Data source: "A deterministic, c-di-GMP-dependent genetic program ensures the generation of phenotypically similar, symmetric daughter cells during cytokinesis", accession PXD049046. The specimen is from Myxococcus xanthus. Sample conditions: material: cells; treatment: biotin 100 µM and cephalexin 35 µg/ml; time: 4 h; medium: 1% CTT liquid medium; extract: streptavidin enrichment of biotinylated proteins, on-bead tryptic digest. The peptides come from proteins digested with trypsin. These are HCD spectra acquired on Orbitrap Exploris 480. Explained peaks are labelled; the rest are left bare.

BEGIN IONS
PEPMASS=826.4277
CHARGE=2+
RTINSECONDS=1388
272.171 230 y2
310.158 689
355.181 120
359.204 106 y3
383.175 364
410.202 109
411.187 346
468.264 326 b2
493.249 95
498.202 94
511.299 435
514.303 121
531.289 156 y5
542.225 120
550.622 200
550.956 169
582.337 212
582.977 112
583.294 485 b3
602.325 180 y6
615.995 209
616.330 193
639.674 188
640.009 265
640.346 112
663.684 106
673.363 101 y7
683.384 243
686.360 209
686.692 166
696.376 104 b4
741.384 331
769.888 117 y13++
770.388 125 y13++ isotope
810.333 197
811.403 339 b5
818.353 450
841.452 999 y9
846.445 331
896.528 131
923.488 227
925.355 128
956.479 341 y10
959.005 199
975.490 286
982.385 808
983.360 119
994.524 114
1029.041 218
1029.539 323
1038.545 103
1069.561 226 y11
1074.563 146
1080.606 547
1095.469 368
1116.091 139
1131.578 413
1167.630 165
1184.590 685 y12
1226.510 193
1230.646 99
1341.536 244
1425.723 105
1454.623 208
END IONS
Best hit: LK[Biotin]DLDPAAAATSPR
Probability: 0.90
Mods: biotinylation on K2; Chemical formula: C71H118N20O23S; Calculated mass: 1650.8399 Da; Precursor mass error: +0.5 ppm; Cleavages seen: 10 of 13; Protein match: General secretion pathway protein E, N-terminal domain protein (MXAN_4667, Q1D3E0); Taxon: Myxococcus xanthus; Termini: one end was not made by the enzyme